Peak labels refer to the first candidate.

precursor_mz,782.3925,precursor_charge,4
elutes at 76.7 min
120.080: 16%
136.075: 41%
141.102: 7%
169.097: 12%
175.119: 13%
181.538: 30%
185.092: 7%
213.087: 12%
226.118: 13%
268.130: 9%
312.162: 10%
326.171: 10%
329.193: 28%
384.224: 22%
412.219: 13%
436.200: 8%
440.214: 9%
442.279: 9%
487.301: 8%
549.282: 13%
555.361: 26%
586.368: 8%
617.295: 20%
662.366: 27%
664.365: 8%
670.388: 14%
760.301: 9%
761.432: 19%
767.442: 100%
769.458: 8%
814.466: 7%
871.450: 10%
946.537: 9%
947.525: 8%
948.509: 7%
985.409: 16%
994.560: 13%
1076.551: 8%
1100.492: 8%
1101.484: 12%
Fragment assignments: {"175.119": "y1 +R", "329.193": "y3 +PG", "442.279": "y4 +L", "555.361": "y5 +L", "670.388": "y6 +D", "767.442": "y7 +P", "384.224": "y7^2+", "994.560": "y9 +NI", "760.301": "b7", "985.409": "b9 +PQ", "185.092": "internal-PS", "213.087": "internal-PD", "226.118": "internal-PQ", "326.171": "internal-DLP", "440.214": "internal-NIPD", "617.295": "internal-PQYLD", "136.075": "imm Y"}
Candidate: LSEEGDEPQYLDLPSTATSVNIPDLLPGR, probable
Explained intensity: 58%
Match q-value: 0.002
Protein's organism: Mus musculus
Precursor neutral mass: 3125.541 Da
Termini: one end was not made by the enzyme
Order not shown by the fragments: L1-E7, P8-Q9, Y10-V20, N21-I22, P27-G28

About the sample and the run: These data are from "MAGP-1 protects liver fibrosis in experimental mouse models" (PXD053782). The sample was sourced from Mus musculus. Sample details: material: liver extracellular matrix scaffold; genotype: wild type (Mfap2+/+ littermate); treatment: carbon tetrachloride (CCl4) injection; time: 8 weeks of CCl4; extract: decellularized insoluble matrix, in-solution digest. Peptides were produced with trypsin as the protease. These are HCD spectra acquired on LTQ Orbitrap Elite.